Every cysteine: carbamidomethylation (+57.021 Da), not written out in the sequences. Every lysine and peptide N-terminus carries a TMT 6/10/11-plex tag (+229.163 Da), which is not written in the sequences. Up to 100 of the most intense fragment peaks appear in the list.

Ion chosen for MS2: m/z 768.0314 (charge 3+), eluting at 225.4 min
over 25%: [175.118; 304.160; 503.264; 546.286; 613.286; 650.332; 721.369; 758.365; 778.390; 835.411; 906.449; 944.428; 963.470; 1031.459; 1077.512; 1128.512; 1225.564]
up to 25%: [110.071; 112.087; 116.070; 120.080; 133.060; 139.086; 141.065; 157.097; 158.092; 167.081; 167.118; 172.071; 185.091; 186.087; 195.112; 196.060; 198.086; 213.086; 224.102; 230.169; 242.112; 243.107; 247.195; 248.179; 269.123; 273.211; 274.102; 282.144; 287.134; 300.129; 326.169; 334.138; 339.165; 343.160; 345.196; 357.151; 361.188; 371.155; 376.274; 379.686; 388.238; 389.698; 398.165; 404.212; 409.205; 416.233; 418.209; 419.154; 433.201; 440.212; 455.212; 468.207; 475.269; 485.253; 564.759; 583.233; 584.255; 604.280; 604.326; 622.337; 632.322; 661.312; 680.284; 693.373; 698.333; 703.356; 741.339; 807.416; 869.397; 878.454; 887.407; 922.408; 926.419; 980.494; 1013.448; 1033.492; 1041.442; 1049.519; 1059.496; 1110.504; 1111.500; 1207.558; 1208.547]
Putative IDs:
1) DASFAGGAGNPPSGEPDIEER (prob. 99%)
Modifications: only the fixed ones
Elemental formula: C94[13C]4H149N26[15N]O37
Monoisotopic mass: 2301.0712 Da
Intensity explained: 87%
Bond coverage: 20 of 20
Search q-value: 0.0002
Source protein: Uncharacterized protein (CHLRE_03g156700v5, A0A2K3DW27)
Order taken from the database: none
Marked peaks: 112.087 = immonium R-NH3, 120.080 = immonium F, 157.097 = int(PS-CO), 158.092 = y(1)-NH3, 167.081 = int(PS-H2O), 167.118 = int(PP-CO), 172.071 = int(GN), 175.118 = y(1), 185.091 = int(PS), 186.087 = int(AGG), 195.112 = int(PP), 213.086 = int(PD), 224.102 = int(PSG-H2O), 230.169 = whole tag, 242.112 = int(PSG), 243.107 = int(AGN), 269.123 = int(GNP), 274.102 = int(SGE), 282.144 = int(PPS), 287.134 = y(2)-NH3, 300.129 = int(GAGN), 304.160 = y(2), 326.169 = int(PDI), 339.165 = int(PPSG), 345.196 = b(1), 371.155 = int(PSGE), 379.686 = y(6)²⁺, 388.238 = a(2), 416.233 = b(2), 433.201 = y(3), 455.212 = int(EPDI), 468.207 = int(PPSGE), 475.269 = a(3), 485.253 = b(3)-H2O, 503.264 = b(3), 546.286 = y(4), 564.759 = y(10)²⁺, 583.233 = int(PSGEPD), 584.255 = int(PDIEE), 604.280 = y(11)-H2O²⁺, 613.286 = y(11)²⁺, 622.337 = a(4), 632.322 = b(4)-H2O, 650.332 = b(4), 661.312 = y(5), 693.373 = a(5), 703.356 = b(5)-H2O, 721.369 = b(5), 741.339 = y(6)-NH3, 758.365 = y(6), 778.390 = b(6), 807.416 = a(7), 835.411 = b(7), 869.397 = y(7)-H2O, 878.454 = a(8), 887.407 = y(7), 906.449 = b(8), 926.419 = y(8)-H2O, 944.428 = y(8), 963.470 = b(9), 1013.448 = y(9)-H2O, 1031.459 = y(9), 1049.519 = a(10), 1059.496 = b(10)-H2O, 1077.512 = b(10), 1110.504 = y(10)-H2O, 1111.500 = y(10)-H2O+i, 1128.512 = y(10), 1207.558 = y(11)-H2O, 1208.547 = y(11)-NH3, 1225.564 = y(11)

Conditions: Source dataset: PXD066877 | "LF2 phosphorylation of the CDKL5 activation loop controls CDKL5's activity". This one is from Chlamydomonas reinhardtii. Conditions of this sample: method: TMT 6-plex, Q Exactive Plus. The proteins underwent trypsin digestion. Fragment ions were generated by HCD.